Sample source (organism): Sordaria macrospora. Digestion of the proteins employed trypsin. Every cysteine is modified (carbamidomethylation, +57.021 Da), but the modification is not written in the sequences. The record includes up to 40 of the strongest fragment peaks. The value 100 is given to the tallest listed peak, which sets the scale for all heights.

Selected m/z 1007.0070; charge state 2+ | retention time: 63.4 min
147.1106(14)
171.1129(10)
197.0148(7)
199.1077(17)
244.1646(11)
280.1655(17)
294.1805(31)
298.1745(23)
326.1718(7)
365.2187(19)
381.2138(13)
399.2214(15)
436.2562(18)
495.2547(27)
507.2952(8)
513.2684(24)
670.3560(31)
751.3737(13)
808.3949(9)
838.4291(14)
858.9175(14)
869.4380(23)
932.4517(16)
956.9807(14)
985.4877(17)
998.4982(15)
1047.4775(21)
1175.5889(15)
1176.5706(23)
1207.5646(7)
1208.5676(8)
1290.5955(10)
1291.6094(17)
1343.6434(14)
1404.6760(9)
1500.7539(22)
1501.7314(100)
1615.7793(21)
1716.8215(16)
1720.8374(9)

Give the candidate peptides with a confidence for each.
TPVTNPLDKDFDYAAAFK
How sure: 99%

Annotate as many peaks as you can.
y(1) 147.1106, a(2) 171.1129, b(2) 199.1077, b(3)-H2O 280.1655, y(2) 294.1805, b(3) 298.1745, int. PLD 326.1718, y(3) 365.2187, b(4)-H2O 381.2138, b(4) 399.2214, y(4) 436.2562, b(5)-H2O 495.2547, y(5) 507.2952, b(5) 513.2684, y(6) 670.3560, b(8) 838.4291, y(8) 932.4517, precursor-NH3²⁺ 998.4982, y(9) 1047.4775, y(10) 1175.5889, y(11) 1290.5955, b(12) 1343.6434, y(13) 1500.7539

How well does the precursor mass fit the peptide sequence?
theoretical_mz=1007.0018; error=+5.1 ppm.